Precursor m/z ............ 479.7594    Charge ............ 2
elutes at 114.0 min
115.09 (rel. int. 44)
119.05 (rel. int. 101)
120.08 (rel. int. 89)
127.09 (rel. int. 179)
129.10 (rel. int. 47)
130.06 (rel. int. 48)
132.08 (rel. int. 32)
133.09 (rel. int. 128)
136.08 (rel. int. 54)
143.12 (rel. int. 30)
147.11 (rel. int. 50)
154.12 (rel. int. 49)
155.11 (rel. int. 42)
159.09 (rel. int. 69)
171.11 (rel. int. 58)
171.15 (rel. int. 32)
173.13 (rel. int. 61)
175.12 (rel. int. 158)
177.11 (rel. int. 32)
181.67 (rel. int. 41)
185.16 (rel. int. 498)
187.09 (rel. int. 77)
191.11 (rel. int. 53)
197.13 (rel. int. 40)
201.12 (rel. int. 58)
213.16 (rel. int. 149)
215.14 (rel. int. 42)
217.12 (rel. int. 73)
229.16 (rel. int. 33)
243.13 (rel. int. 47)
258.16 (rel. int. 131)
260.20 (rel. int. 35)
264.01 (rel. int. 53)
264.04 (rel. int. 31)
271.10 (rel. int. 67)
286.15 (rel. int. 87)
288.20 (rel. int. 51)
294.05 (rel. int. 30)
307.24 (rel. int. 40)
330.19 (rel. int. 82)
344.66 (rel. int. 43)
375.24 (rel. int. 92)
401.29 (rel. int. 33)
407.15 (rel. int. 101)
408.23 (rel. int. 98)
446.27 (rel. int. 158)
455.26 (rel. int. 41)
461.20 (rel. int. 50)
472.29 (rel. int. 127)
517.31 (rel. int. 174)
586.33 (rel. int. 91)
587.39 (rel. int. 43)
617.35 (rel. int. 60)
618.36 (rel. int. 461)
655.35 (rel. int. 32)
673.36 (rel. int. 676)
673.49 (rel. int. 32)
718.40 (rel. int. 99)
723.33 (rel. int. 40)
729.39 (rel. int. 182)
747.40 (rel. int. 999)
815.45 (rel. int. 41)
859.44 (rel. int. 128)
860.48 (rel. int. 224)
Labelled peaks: 175.12 (y1+), 375.24 (y3+), 472.29 (y4+), 586.33 (y5+), 673.36 (y6+), 859.44 (y7+), 286.15 (b2+), 455.26 (y4-NH3+), 655.35 (y6-H2O+), 258.16 (a2+), 159.09 (immonium W)
Candidate sequences: {"VWSNPTVR": 0.99}
Modified residues: none | Precursor error: +1.1 ppm | Intensity explained: 23% | Backbone bonds with an ion: 6 of 7 | Protein match: Probable GTPase Rv1496 (Rv1496, P9WPZ1) | Organism: Mycobacterium tuberculosis | Precursor neutral mass: 957.504 Da
Another precursor seems to contribute: VLETAASLR (2+, m/z 480.28): 213.16 (b2+), 288.20 (y2+), 446.27 (y4+), 517.31 (y5+), 618.36 (y6+), 747.40 (y7+), 860.48 (y8+)

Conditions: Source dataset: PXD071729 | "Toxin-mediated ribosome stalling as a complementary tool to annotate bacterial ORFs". Species: Mycobacterium tuberculosis H37Rv. enzyme=trypsin. Data acquired on Orbitrap Eclipse.